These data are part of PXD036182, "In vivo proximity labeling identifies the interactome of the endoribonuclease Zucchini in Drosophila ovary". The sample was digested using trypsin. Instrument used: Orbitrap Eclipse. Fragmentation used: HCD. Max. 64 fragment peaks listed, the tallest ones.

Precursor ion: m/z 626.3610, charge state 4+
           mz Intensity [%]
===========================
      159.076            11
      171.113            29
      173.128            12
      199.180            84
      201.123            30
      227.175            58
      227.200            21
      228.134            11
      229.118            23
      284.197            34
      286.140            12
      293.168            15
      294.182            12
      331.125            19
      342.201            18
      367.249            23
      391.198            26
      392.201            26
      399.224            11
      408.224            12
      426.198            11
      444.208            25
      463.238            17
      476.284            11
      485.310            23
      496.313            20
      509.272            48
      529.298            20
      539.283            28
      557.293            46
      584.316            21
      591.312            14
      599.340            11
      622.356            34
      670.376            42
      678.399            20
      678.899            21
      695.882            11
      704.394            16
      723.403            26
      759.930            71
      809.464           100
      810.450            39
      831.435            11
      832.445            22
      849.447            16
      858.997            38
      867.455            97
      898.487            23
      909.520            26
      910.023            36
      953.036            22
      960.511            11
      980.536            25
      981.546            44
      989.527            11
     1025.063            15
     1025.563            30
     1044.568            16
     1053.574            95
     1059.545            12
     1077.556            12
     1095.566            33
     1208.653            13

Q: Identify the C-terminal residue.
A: Residue: lysine (K).

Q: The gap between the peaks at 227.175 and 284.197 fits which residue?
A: The match is glycine (G): gap 57.022, residue mass 57.021.

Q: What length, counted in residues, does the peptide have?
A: Residue count: 23.

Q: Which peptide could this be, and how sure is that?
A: ILGIGSGSTVVYAVQRIAERVWK
Probability correct: 0.99

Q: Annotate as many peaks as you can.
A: a2 = 199.180, b2 = 227.175, int. GIG = 228.134, b3 = 284.197, y11^2 = 678.399, y11^2 isotope = 678.899, y12^2 = 759.930, y13^2 = 809.464, y14^2 = 858.997, y15^2 = 909.520, y15^2 isotope = 910.023, y16^2 = 953.036, y17^2 = 981.546, y18^2 = 1025.063, y18^2 isotope = 1025.563, y19-H2O^2 = 1044.568, y19^2 = 1053.574
Apparently also in the isolation window: TATFSIAILQQIDTSIR, charge 3, m/z 626.68; its peaks: y4 = 476.284, y5 = 591.312, y6 = 704.394, y7 = 832.445, y8 = 960.511